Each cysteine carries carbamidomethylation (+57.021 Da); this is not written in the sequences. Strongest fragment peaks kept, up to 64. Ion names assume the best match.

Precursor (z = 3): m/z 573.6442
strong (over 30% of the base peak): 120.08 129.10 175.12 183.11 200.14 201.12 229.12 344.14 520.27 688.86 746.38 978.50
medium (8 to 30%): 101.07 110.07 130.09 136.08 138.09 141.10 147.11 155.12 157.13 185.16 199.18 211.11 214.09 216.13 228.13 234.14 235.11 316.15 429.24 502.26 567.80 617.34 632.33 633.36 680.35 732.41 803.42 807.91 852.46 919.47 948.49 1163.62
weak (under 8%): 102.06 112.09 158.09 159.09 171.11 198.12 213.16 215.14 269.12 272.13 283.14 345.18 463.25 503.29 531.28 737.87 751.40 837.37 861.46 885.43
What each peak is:
| m/z | ion |
|---|---|
| 147.11 | y(1) +K |
| 234.14 | y(2) +S |
| 463.25 | y(4) +TQ |
| 520.27 | y(5) +G |
| 633.36 | y(6) +L |
| 732.41 | y(7) +V |
| 861.46 | y(8) +E |
| 948.49 | y(9) +S |
| 1163.62 | y(11) +SK |
| 803.42 | y(15)^2 |
| 229.12 | b(2) +LD |
| 344.14 | b(3) +D |
| 129.10 | y(1)-18 |
| 130.09 | y(1)-17 |
| 216.13 | y(2)-18 |
| 345.18 | y(3)-17 |
| 502.26 | y(5)-18 |
| 211.11 | b(2)-18 |
| 201.12 | a(2) |
| 316.15 | a(3) |
| 429.24 | internal SEVL |
| 101.07 | Imm-Q |
| 102.06 | Imm-E |
Match: LDDLVSKSEVLGTQSK
Confidence: secure, 99%
Modifications: none | Molecular formula: C73H127N19O28 | Mass error: +0.6 ppm | Protein match: Synaptobrevin homolog YKT6 (YKT6, O15498) | Position in protein: 167-182 | Taxon: Homo sapiens | Order taken from the database: L4-V5, S6-K7, T13-Q14

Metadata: Material from Homo sapiens was analysed. Experimental condition: material: primary fibroblasts; treatment: interleukin 1-beta; extract: cytoplasmic fraction; method: Q Exactive, data-dependent, label-free. For digestion, trypsin was used. The fragments were produced by HCD.